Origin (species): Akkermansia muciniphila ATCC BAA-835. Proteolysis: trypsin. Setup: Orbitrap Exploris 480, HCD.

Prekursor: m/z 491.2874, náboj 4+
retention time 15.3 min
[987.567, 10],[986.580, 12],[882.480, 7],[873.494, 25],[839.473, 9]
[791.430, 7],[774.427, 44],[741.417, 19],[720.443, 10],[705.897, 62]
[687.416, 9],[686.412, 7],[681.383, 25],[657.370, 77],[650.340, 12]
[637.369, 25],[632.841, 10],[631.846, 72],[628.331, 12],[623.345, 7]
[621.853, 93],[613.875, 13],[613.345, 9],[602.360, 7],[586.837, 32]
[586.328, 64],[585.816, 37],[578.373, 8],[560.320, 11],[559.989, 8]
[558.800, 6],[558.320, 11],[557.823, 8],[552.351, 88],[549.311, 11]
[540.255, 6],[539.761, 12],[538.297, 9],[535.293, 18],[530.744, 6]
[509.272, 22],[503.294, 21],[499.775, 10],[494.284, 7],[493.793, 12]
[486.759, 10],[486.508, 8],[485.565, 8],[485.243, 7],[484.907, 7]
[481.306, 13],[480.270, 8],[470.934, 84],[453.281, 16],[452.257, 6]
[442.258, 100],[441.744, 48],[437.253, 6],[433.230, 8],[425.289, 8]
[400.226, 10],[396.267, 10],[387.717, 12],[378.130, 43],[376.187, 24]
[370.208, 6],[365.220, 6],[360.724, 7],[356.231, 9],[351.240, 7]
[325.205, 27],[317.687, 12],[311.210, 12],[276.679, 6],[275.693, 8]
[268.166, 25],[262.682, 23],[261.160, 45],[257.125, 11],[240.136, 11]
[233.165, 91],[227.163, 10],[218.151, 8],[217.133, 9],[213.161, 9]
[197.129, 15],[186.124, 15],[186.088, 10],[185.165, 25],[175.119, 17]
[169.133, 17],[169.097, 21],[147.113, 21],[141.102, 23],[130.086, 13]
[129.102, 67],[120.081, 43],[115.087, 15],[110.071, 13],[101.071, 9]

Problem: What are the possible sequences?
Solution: VGKPVAPAAGQLVHKGSFAK
Estimated confidence: 0.99

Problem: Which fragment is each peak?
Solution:
147.113  y1
218.151  y2
365.220  y3
509.272  y5
637.369  y6
774.427  y7
387.717  y7++
873.494  y8
437.253  y8++
986.580  y9
493.793  y9++
557.823  y10++
586.328  y11++
621.853  y12++
657.370  y13++
705.897  y14++
470.934  y14+++
741.417  y15++
839.473  y17++
559.989  y17+++
552.351  b6
276.679  b6++
325.205  b7++
720.443  b8
360.724  b8++
130.086  y1-NH3
549.311  y10-NH3++
613.345  y12-NH3++
268.166  b3-NH3
480.270  b11-NH3++
129.102  a2
141.102  AP-CO internal
169.097  AP internal
169.133  PV-CO internal
185.165  LV-CO internal
186.088  GQ internal
186.124  GK internal
197.129  PV internal
213.161  LV internal
240.136  APA internal
257.125  AGQ internal
370.208  AGQL internal
538.297  PAAGQL internal
101.071  immonium Q
110.071  immonium H
120.081  immonium F
558.320  y10++ isotope
560.320  y17+++ isotope

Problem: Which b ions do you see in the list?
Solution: b6, b7 and b8.

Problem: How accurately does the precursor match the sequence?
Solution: theoretical_mz=491.2875; error=-0.3 ppm.

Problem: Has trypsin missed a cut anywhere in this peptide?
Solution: The peptide has 1, after K15.

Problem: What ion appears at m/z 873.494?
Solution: The ion observed at m/z 873.494 is y8. It represents the last 8 residues (VHKGSFAK), charge 1+.